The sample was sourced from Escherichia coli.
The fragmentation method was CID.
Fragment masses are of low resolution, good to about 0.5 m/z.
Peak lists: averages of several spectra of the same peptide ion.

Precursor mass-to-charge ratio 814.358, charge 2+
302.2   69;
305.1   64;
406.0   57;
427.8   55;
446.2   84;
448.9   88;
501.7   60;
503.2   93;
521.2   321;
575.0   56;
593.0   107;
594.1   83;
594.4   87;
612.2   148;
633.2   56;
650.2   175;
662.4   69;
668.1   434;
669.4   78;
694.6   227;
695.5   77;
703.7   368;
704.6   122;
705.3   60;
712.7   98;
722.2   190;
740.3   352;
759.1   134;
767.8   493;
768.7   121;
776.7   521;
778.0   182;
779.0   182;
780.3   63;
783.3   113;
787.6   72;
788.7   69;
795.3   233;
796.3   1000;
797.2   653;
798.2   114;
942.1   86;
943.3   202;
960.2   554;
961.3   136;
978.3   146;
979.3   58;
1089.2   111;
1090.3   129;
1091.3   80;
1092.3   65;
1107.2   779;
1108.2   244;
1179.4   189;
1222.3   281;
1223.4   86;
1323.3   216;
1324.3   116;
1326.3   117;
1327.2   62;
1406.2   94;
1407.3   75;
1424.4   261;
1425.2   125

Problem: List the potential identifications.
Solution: MVAFSNYFFDTTQG
Match probability: 99%

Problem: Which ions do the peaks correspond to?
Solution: 305.1 is y_3 | 406.0 is y_4 | 521.2 is y_5 | 668.1 is y_6 | 978.3 is y_8 | 1179.4 is y_10 | 1326.3 is y_11 | 302.2 is b_3 | 448.9 is b_4 | 650.2 is b_6 | 960.2 is b_8 | 1107.2 is b_9 | 1222.3 is b_10 | 1323.3 is b_11 | 1424.4 is b_12 | 633.2 is b_6-NH3 | 795.3 is b_7-H2O | 942.1 is b_8-H2O | 943.3 is b_8-NH3 | 1089.2 is b_9-H2O | 1090.3 is b_9-NH3 | 961.3 is b_8 M+1 | 979.3 is y_8 M+1 | 1091.3 is b_9-NH3 M+1 | 1108.2 is b_9 M+1 | 1223.4 is b_10 M+1 | 1324.3 is b_11 M+1 | 1327.2 is y_11 M+1